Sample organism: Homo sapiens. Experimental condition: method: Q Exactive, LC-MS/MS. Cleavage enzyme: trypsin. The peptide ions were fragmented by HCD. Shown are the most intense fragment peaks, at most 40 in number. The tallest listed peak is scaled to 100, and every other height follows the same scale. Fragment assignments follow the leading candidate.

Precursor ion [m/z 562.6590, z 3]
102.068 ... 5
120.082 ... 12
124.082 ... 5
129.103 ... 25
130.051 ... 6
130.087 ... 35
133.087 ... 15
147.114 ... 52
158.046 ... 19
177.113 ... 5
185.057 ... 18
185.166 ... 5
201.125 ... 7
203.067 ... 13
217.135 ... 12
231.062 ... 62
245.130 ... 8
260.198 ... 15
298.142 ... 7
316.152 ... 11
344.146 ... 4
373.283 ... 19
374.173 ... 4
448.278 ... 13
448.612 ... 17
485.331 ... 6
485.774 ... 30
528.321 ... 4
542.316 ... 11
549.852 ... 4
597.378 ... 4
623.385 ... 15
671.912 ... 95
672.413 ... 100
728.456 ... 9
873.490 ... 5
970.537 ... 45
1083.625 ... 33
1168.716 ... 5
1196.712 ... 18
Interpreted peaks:
m/z 147.114: y1
m/z 260.198: y2
m/z 373.283: y3
m/z 485.331: y8++
m/z 549.852: y9++
m/z 623.385: y10++
m/z 671.912: y11++
m/z 448.278: y11+++
m/z 728.456: y12++
m/z 231.062: b2
m/z 344.146: b3
m/z 129.103: y1-H2O
m/z 130.087: y1-NH3
m/z 203.067: a2
m/z 316.152: a3
m/z 217.135: internal-PF-CO
m/z 245.130: internal-PF
m/z 374.173: internal-PFE
m/z 120.082: imm. F
m/z 448.612: y11+++ isotope
m/z 672.413: y11++ isotope
What it could be:
* N[Deamidated]DIPFELRIVDLIK 99%
PTMs: deamidation on N1; Calculated mass: 1684.9400 Da; Cleavages seen: 8 of 13; From protein: Glutathione S-transferase theta-1 (GSTT1, P30711); Position in protein: 24-37; Species: Homo sapiens; Order not shown by the fragments: N1-D2, L7-D11